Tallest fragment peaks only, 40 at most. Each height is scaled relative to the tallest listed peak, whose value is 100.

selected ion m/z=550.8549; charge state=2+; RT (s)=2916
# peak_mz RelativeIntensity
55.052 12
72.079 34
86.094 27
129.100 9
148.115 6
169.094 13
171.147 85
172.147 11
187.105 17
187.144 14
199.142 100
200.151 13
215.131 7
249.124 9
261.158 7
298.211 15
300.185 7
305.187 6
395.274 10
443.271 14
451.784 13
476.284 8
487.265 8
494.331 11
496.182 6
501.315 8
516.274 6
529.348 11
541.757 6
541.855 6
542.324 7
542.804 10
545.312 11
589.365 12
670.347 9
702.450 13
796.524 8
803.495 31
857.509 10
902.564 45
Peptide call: VVVTLIK[Carbamyl]ASK
P(correct): 0.80
Other candidates: VVVTLIKASK[Carbamyl], probability 0.05
These differ only in where the modification sits.
Fragment annotation (best match): 72.08 = immonium V | 86.09 = immonium L/I | 171.15 = a2 | 199.14 = b2 | 298.21 = b3 | 305.19 = y3 | 443.27 = y8-NH3 2+ | 451.78 = y8 2+ | 476.28 = y4 | 494.33 = b5-H2O | 501.32 = y9 2+ | 541.86 = precursor-H2O 2+ | 589.37 = y5 | 702.45 = y6 | 796.52 = b7 | 803.50 = y7 | 902.56 = y8

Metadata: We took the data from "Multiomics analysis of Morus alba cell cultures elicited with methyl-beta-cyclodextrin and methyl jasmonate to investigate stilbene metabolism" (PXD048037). Sample: Morus alba. The enzyme used for digestion was trypsin. Spectra were recorded on 6550 iFunnel Q-TOF LC/MS using CID fragmentation.